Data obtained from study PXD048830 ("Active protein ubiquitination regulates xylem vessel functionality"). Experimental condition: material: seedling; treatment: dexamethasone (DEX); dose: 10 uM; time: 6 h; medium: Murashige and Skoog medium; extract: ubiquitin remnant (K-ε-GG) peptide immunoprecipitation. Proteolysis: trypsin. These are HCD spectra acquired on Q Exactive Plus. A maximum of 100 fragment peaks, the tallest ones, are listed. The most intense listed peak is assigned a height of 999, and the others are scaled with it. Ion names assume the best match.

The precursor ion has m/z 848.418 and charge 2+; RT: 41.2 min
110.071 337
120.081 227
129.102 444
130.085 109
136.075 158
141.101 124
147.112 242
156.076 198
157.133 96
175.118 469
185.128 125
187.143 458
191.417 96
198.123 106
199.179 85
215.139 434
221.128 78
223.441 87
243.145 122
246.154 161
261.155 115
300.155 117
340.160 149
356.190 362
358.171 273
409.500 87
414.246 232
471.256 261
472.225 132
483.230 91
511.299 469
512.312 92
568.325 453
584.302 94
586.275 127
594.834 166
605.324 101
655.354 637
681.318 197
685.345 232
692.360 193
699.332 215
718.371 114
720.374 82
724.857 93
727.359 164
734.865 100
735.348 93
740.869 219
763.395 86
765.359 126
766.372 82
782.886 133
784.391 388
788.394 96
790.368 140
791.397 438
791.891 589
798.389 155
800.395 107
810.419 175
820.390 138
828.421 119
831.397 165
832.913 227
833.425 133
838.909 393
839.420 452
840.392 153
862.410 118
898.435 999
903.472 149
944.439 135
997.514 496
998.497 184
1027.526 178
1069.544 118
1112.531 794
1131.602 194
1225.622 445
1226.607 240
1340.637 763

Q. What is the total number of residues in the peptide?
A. It contains 15 residues.

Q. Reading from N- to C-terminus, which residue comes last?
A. R, that is, arginine.

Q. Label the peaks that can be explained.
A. 175.118 -> y1, 246.154 -> y2, 414.246 -> y4, 511.299 -> y5, 568.325 -> y6, 655.354 -> y7, 784.391 -> y8, 898.435 -> y9, 997.514 -> y10, 1112.531 -> y11, 1225.622 -> y12, 1340.637 -> y13, 791.891 -> y14 2+, 356.190 -> b2, 584.302 -> b4, 699.332 -> b5, 798.389 -> b6, 766.372 -> y8-H2O, 782.886 -> y14-H2O 2+, 681.318 -> b5-H2O, 839.420 -> p-H2O 2+, 358.171 -> internal-K[GG]D, 471.256 -> internal-K[GG]DL

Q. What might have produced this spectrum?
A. [Acetyl]-AK[GG]DLDVNESGPPAAR
Posterior probability: 99%

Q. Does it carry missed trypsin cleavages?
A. The peptide contains none.

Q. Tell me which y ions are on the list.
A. y1, y2, y4, y5, y6, y7, y8, y9, y10, y11, y12, y13 and y14.

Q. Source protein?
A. Probable aquaporin PIP2-4 (PIP2-4, Q9FF53), residues 2 to 16.